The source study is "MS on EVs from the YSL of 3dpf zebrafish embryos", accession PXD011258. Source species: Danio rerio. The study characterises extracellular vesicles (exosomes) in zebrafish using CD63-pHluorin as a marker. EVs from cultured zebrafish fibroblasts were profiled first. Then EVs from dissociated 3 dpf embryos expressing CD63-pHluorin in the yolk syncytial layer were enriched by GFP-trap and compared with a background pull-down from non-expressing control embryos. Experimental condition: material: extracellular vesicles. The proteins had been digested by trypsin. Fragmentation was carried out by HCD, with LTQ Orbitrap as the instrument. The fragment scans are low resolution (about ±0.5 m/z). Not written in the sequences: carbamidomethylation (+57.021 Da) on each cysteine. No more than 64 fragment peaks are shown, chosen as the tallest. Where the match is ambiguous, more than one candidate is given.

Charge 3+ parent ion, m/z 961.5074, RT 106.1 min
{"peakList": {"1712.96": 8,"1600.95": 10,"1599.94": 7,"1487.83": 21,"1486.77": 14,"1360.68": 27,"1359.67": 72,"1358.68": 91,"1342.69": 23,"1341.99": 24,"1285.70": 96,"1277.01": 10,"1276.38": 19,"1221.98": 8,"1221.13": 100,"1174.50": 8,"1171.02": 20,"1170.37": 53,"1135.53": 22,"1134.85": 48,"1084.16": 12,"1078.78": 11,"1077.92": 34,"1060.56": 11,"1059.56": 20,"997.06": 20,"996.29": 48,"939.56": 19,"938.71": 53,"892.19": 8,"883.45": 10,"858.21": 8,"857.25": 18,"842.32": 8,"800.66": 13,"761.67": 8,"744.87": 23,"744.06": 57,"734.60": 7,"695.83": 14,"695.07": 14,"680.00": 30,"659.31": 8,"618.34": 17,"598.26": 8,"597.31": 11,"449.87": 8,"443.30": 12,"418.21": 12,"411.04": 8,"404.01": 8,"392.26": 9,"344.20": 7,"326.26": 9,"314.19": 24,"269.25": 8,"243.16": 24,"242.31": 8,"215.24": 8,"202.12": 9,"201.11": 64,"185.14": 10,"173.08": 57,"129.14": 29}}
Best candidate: SLIETANYN[+0.9840]YIIKPSDSGALIAEATVK - 90% / SLIETAN[+0.9840]YNYIIKPSDSGALIAEATVK - 5%
Elemental formula: C129H208N30O44 | Mass error: +1.5 ppm | Cleavages seen: 15 of 26 | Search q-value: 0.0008 | Observed mass: 2881.500 Da | Residues the ladder does not order: S1-L2, T5-A6, P14-S15, S17-I21, A22-E23, A24-K27
What each peak is (top candidate): 129.14 [y1-H2O] | 173.08 [a2] | 201.11 [b2] | 314.19 [b3] | 418.21 [y4] | 443.30 [b4] | 597.31 [b6-H2O] | 618.34 [y6] | 680.00 [y14++] | 744.06 [y15++] | 800.66 [y16++] | 857.25 [y17++ or y24+++] | 938.71 [y18++] | 996.29 [y19++] | 1059.56 [y11] | 1060.56 [y11 isotope] | 1077.92 [y20++] | 1134.85 [y21++] | 1170.37 [y22++ or b10] | 1174.50 [y12] | 1221.13 [y23++] | 1341.99 [y25++] | 1358.68 [y14] | 1359.67 [y14 isotope] | 1486.77 [y15] | 1599.94 [y16] | 1712.96 [y17]